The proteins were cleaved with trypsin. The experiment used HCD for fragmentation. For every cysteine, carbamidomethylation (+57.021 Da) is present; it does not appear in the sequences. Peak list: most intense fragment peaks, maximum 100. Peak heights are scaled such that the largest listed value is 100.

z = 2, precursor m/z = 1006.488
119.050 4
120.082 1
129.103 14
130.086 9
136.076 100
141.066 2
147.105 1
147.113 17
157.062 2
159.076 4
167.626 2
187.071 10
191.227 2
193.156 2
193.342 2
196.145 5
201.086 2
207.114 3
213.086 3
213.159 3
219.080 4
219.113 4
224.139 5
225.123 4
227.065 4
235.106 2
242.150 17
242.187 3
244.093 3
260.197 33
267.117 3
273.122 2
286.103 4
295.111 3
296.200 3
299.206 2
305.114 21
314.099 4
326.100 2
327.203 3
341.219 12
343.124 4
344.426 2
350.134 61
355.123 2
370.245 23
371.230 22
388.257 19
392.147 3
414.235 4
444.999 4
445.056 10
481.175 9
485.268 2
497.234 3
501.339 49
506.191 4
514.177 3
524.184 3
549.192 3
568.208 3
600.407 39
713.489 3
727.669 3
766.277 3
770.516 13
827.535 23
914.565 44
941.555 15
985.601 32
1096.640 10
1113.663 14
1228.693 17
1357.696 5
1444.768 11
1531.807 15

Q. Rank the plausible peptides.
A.
1. DAYMSSEDQASGGIVLQLK (confidence 0.99)

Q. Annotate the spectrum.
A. {"immonium Y": 136.076, "b3+": 350.134, "y4+": 501.339, "y9+": 914.565, "y5+": 600.407, "y2+": 260.197, "y10+": 985.601, "y3-H2O+": 370.245, "y8+": 827.535, "y3-NH3+": 371.230, "y3+": 388.257, "y1+": 147.113, "int. LQ": 242.150, "y12+": 1228.693, "y15+": 1531.807, "y1-H2O+": 129.103, "y11+": 1113.663, "y7+": 770.516, "int. VLQ": 341.219, "y14+": 1444.768, "y11-NH3+": 1096.640, "b2+": 187.071, "y1-NH3+": 130.086, "b4+": 481.175, "a2+": 159.076, "int. MS": 219.080, "y2-H2O+": 242.187, "int. YM": 295.111, "y6+": 713.489, "b7-H2O+": 766.277, "int. IV": 213.159, "int. AY-CO": 207.114, "int. YM-CO": 267.117, "int. GGIV": 327.203, "b5+": 568.208, "int. DQ": 244.093, "int. ASGG": 273.122, "int. AY": 235.106}